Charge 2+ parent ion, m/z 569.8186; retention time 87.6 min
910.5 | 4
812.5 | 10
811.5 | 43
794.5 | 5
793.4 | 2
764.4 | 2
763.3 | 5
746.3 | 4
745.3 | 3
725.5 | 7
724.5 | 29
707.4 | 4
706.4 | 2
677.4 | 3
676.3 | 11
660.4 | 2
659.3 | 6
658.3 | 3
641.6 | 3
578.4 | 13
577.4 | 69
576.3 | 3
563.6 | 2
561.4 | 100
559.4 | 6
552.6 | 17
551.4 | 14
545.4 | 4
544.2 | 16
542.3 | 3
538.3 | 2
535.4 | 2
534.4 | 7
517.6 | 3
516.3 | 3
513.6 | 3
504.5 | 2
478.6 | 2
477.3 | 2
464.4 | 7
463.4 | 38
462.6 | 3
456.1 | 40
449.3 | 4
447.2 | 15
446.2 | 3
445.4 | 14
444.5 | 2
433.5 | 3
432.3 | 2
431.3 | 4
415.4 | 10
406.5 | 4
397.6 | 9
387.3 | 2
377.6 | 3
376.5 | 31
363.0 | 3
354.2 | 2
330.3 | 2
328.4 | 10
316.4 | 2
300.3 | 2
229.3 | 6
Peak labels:
- 376.5: y1 +K[+229.1629]
- 463.4: y2 +S
- 577.4: y3 +N
- 724.5: y4 +F
- 811.5: y5 +S
- 910.5: y6 +V
- 456.1: y6(2+)
- 229.3: b2 +ID
- 328.4: b3 +V
- 415.4: b4 +S
- 676.3: b6 +FN
- 763.3: b7 +S
- 445.4: y2-18
- 559.4: y3-18
- 707.4: y4-17
- 794.5: y5-17
- 544.2: b5-18
- 659.3: b6-17
- 746.3: b7-17
- 300.3: a3
- 377.6: y1+i
- 446.2: y2-18+i
- 464.4: y2+i
- 578.4: y3+i
- 660.4: b6-17+i
- 677.4: b6+i
- 725.5: y4+i
- 764.4: b7+i
- 812.5: y5+i
Likeliest peptide: IDVSFNSK[+229.1629]
Posterior probability: 99%
Competing matches: none
Modifications: a TMT 6/10/11-plex tag on K8 | Calculated mass: 1137.6233 Da | Precursor error: -0.6 ppm | Neutral mass: 1137.623 Da

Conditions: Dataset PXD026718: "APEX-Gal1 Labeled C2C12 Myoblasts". The sample under study is from Mus musculus. Experimental condition: strain: C2C12; material: myoblast cells; treatment: APEX-galectin-1 proximity labeling; extract: streptavidin enrichment of biotinylated proteins. Protease for the digest: trypsin. Tandem mass spectra were obtained on Orbitrap Fusion by means of CID fragmentation. Fragment tolerance: 0.5 m/z.